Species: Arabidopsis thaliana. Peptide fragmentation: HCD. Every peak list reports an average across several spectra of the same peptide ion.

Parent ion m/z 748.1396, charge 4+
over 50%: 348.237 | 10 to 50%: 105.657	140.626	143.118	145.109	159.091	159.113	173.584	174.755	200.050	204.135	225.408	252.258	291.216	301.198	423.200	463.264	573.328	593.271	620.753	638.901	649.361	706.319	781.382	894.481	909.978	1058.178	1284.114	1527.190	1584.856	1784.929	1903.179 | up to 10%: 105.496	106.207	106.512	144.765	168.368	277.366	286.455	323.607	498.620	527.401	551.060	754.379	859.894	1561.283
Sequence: [iTRAQ4plex]-YDSTLGIFDADVK[iTRAQ4plex]PSGDSALSVDGK[iTRAQ4plex]
Reliability: strong, 90%
Modified residues: an iTRAQ 4-plex tag on the N-terminus, an iTRAQ 4-plex tag on K13 and an iTRAQ 4-plex tag on K25 | Chemical formula: C123[13C]9H209N30[15N]3O45 | Matched intensity: 40% | Bonds covered: 6 of 24
Interpreted peaks: 145.109 [cleaved tag]; 291.216 [y1]; 348.237 [y2]; 423.200 [b2]; 463.264 [y3]; 593.271 [b4-H2O]; 649.361 [y5]; 781.382 [b6]